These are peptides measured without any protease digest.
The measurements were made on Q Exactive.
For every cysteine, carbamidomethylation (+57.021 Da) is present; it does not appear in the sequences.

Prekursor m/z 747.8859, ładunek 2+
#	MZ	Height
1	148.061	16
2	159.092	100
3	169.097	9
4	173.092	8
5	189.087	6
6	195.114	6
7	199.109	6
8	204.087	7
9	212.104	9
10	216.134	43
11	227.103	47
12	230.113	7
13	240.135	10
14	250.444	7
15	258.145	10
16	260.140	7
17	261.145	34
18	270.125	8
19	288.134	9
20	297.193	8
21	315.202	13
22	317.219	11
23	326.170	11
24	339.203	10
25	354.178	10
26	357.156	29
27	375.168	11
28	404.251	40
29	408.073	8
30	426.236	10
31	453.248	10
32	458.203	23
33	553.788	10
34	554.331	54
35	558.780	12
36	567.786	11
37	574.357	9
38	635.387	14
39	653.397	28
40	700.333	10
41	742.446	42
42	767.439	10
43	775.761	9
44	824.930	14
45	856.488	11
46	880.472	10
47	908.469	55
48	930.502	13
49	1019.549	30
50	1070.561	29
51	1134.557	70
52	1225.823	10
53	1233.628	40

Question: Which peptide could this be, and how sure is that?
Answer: TSWTYNPAAVSKVA
Confidence: 99%

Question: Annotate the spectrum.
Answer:
317.219 y3
404.251 y4
574.357 y6
742.446 y8
856.488 y9
1019.549 y10
189.087 b2
375.168 b3
357.156 b3-H2O
458.203 b4-H2O
240.135 int. PAA
258.145 int. AVS
297.193 int. VSK-H2O
315.202 int. VSK
339.203 int. PAAV
354.178 int. NPAA
426.236 int. PAAVS
554.331 int. PAAVSK
159.092 imm W

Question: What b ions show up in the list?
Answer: b2 and b3.

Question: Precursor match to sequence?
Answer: The computed m/z is 747.8830; the error is therefore +3.9 ppm.

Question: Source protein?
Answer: E3 ubiquitin-protein ligase MIB1 (Mib1, Q80SY4, Mus musculus), residues 388 to 401.